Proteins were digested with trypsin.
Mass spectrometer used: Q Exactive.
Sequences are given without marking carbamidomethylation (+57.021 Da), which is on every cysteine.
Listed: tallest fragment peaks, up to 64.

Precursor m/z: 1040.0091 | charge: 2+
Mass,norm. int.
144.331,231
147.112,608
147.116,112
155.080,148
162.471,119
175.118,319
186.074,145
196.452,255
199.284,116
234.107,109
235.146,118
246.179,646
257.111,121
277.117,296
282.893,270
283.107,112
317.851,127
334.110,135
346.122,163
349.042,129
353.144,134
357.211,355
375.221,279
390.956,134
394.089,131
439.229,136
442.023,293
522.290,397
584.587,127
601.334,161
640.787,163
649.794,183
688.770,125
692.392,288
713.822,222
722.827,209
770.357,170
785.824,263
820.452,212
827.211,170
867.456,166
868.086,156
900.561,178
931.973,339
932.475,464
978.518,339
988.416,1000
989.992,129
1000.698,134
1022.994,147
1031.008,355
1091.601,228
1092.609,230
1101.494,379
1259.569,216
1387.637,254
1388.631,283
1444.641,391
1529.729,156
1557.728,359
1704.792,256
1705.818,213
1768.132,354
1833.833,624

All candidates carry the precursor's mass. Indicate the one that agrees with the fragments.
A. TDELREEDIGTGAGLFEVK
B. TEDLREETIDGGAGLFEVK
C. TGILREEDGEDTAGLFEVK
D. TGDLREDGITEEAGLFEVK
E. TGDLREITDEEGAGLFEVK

A, i.e. TDELREEDIGTGAGLFEVK.

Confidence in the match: fairly confident, 90%
Assignments: 147.112 = y1, 246.179 = y2, 277.117 = int(FE), 346.122 = b3, 357.211 = y3-H2O, 375.221 = y3, 522.290 = y4, 649.794 = b12-H2O^2, 692.392 = y6, 713.822 = b14-H2O^2, 722.827 = b14^2, 770.357 = b15-H2O^2, 820.452 = y8, 867.456 = y16^2, 931.973 = y17^2, 932.475 = y17^2 M+1, 978.518 = y10, 988.416 = b8, 1031.008 = p-H2O^2, 1091.601 = y11, 1092.609 = y11 M+1, 1101.494 = b9, 1259.569 = b11, 1387.637 = b13, 1388.631 = b13 M+1, 1444.641 = b14, 1529.729 = a15, 1557.728 = b15, 1704.792 = b16, 1833.833 = b17